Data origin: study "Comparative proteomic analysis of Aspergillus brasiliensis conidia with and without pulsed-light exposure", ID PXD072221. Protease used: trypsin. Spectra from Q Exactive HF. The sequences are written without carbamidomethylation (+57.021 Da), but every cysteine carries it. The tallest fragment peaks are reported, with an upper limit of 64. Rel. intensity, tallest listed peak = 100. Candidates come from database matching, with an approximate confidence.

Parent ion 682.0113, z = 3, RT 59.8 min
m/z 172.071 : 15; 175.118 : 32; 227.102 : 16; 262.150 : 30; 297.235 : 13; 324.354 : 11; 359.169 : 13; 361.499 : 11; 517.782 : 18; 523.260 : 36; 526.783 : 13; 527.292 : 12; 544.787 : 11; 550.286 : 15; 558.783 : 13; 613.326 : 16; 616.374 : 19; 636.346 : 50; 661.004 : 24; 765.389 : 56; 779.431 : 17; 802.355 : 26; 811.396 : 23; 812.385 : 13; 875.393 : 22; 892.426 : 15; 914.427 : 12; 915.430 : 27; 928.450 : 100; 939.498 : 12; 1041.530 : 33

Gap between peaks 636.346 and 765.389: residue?
Delta = 129.043; match: glutamate (E) (residue mass 129.043).

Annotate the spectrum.
- 175.12: y1
- 359.17: y3-NH3
- 523.26: y4
- 558.78: b9++
- 613.33: b5
- 636.35: y5
- 765.39: y6
- 811.40: b7-CH4SO
- 875.39: b7
- 928.45: y7
- 1041.53: y8

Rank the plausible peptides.
VRLEDM[Oxidation]DKLYELFSNR (99%)

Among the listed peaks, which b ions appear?
b5, b7 and b9.